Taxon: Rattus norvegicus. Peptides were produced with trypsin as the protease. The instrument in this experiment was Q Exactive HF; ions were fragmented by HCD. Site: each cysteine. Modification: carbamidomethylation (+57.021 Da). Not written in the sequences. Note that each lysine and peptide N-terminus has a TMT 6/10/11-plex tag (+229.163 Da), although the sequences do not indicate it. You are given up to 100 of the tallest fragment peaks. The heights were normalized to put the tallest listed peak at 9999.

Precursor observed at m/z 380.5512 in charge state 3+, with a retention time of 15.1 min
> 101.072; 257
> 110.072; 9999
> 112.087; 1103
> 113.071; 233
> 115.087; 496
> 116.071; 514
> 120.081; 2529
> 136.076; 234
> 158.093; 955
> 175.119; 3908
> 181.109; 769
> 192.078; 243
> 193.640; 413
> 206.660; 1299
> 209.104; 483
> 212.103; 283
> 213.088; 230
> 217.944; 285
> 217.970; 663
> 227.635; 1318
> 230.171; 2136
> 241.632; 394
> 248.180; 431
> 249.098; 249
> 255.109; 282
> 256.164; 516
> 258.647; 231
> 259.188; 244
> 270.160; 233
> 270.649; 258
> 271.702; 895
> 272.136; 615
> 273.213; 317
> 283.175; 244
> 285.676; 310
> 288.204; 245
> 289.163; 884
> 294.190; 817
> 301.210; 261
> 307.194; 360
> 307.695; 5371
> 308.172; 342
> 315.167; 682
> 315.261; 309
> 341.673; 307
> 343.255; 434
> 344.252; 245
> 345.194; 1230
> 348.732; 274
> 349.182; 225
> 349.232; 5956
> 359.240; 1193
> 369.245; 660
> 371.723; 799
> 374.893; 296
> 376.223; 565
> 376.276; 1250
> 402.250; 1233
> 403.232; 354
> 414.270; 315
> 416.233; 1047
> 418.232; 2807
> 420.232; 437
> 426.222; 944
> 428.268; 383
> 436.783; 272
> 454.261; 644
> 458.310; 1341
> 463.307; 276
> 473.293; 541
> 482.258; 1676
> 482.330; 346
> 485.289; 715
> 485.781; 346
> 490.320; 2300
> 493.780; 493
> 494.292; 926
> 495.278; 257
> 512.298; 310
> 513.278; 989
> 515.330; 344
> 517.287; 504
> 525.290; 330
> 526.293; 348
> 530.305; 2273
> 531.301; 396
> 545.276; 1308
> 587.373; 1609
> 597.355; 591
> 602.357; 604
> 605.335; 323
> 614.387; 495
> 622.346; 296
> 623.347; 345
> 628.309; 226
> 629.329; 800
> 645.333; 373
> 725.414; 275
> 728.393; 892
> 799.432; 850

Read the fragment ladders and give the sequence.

A precursor at m/z 380.5512 with charge 3+ means a neutral mass of 1138.632 Da.

We read the y series from the C-terminus, starting from water plus a proton (19.018):
y1 175.119: +156.101 = R
y2 288.204: +113.085 = L/I
y3 359.240: +71.036 = A
y4 458.310: +99.070 = V
MH+ exceeds the last y ion by 681.33, corresponding to residues left unassigned

b series from the N-terminal end, starting value H+ (1.007):
b1 301.210: +300.203 = A with the terminal +229.16
b2 416.233: +115.023 = D
b3 545.276: +129.043 = E

Given the precursor mass, the b ion at 545.276 and the y ion at 458.310 break bonds that are 137.06 apart: H

Peptide: ADEHVALR | calculated mass: 1138.630 Da. The masses do not tell L from I, so that choice is not read from the ladders.

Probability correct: 0.99
Fragment ions: y1 at 175.119, y2 at 288.204, y3 at 359.240, y4 at 458.310, b1 at 301.210, b2 at 416.233, b3 at 545.276, b4²⁺ at 341.673, y1-NH3 at 158.093, a1 at 273.213, a3 at 517.287, internal-HVA at 308.172, immonium H at 110.072, immonium R-NH3 at 112.087, cleaved tag at 230.171
Probably co-isolated: DHFVAHPNK, 4+, precursor 381.47. Ions: y1 at 376.276, b2 at 482.258, y2 at 490.320, y3 at 587.373, b3 at 629.329, b4 at 728.393, b5 at 799.432